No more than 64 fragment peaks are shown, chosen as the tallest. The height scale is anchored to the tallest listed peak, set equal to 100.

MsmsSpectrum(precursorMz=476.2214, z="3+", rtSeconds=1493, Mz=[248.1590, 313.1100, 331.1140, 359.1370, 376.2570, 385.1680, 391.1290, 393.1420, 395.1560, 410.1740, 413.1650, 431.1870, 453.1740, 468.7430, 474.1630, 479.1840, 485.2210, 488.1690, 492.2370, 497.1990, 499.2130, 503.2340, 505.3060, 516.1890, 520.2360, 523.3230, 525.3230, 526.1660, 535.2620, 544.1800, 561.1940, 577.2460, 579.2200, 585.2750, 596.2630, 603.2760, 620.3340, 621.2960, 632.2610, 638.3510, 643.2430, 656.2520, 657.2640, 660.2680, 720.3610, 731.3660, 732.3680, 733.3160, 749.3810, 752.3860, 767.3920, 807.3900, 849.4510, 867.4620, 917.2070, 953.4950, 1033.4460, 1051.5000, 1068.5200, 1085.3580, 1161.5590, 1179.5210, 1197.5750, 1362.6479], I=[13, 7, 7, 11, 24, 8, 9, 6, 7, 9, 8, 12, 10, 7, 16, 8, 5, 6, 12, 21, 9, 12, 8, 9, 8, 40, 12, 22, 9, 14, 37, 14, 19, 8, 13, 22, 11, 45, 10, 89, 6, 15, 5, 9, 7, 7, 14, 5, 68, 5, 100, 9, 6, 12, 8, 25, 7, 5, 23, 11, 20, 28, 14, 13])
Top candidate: T[-18.0106]M[+15.9949]QDSVEDFKTK
Confidence: more likely than not
Also possible: nothing close
Measured neutral mass: 1425.642 Da
Peak identities: {"y2": 248.1590, "b3": 359.1370, "y3": 376.2570, "internal M[+15.9949]QD": 391.1290, "y8-NH3 2+": 468.7430, "b4": 474.1630, "b5-CH4SO": 497.1990, "y4-H2O": 505.3060, "internal EDFK": 520.2360, "y4": 523.3230, "b5-NH3": 544.1800, "b5": 561.1940, "b6-CH4SO": 596.2630, "y5-H2O": 620.3340, "b11-NH3 2+": 632.2610, "y5": 638.3510, "b6-NH3": 643.2430, "b6": 660.2680, "y6-H2O": 749.3810, "y6": 767.3920, "y7-NH3": 849.4510, "y8": 953.4950, "y9-NH3": 1051.5000, "y9": 1068.5200, "b10": 1179.5210}

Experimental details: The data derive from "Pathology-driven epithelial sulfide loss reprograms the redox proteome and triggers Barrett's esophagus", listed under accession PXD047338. The material is from Homo sapiens. Biopsies lysed in HEN buffer with NBF-Cl; persulfidated proteins enriched (dimedone-based switch) or total proteome after methanol/chloroform precipitation; trypsin digestion, HLB desalting; nanoLC C18 gradient, timsTOF Pro 2 PASEF DDA; PEAKS Online. Experimental condition: material: esophageal biopsy. Proteins were cut into peptides with trypsin. Mass spectrometer used: timsTOF Pro 2.